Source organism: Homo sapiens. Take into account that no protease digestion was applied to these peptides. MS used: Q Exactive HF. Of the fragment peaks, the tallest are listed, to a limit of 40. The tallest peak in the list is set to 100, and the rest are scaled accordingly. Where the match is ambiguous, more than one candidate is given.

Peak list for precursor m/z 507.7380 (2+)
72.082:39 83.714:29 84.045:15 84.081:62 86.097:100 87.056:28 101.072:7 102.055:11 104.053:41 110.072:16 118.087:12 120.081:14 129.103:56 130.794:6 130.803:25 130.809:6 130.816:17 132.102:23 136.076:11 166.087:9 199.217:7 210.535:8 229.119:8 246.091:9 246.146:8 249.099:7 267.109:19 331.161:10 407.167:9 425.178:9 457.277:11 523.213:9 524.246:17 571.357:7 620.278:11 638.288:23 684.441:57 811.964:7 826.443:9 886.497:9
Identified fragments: [(132.102, "y1 +L"), (246.146, "y2 +N"), (267.109, "b2 +EH"), (425.178, "b4 +SA"), (524.246, "b5 +V"), (638.288, "b6 +N"), (229.119, "y2-17"), (249.099, "b2-18"), (407.167, "b4-18"), (620.278, "b6-18"), (102.055, "a1"), (246.091, "internal-NM"), (72.082, "immonium V"), (84.045, "immonium E-18"), (86.097, "immonium L/I"), (87.056, "immonium N"), (104.053, "immonium M"), (110.072, "immonium H")]
Sequence: EHSAVNMNL
ID confidence: 99%
Formula: C41H67N13O15S | Bond coverage: 6 of 8 | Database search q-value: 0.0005 | Precursor neutral mass: 1013.461 Da | Residues the ladder does not order: E1-H2, S3-A4